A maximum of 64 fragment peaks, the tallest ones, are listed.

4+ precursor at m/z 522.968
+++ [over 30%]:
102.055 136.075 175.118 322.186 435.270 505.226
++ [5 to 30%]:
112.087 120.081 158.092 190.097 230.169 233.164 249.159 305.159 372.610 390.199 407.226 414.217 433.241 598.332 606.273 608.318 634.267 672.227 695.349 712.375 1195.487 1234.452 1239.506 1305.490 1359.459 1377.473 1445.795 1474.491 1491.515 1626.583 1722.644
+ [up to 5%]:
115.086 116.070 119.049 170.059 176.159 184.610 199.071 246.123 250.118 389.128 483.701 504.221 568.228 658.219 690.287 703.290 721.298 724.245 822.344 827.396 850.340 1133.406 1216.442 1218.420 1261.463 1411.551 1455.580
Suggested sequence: (tmt)-C(cam)DESESWTDNYIFR with a calcium ion in place of two protons (+37.947 Da); the site is not settled
Est. probability: 0.90
From protein: Uncharacterized protein (NEMVEDRAFT_v1g214879, A7SNB0)
Location: 56-69
Protein's organism: Nematostella vectensis
Observed mass: 2087.843 Da
Labelled peaks: 175.118 y1 | 322.186 y2 | 435.270 y3 | 598.332 y4 | 712.375 y5 | 483.701 y7^2+ | 1239.506 y9 | 1455.580 y11 | 390.199 b1 | 505.226 b2 | 634.267 b3 | 721.298 b4 | 850.340 b5 | 1377.473 b9 | 1491.515 b10 | 158.092 y1-NH3 | 305.159 y2-NH3 | 695.349 y5-NH3 | 568.228 y8-NH3^2+ | 703.290 b4-H2O | 1359.459 b9-H2O | 1474.491 b10-NH3 | 606.273 a3 | 822.344 a5 | 102.055 immonium E | 112.087 immonium R-NH3 | 120.081 immonium F | 136.075 immonium Y | 230.169 intact tag

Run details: This one is from Nematostella vectensis. Sample conditions: material: decellularized mesoglea (extracellular matrix). The peptides come from proteins digested with trypsin. Acquisition was done on Q Exactive.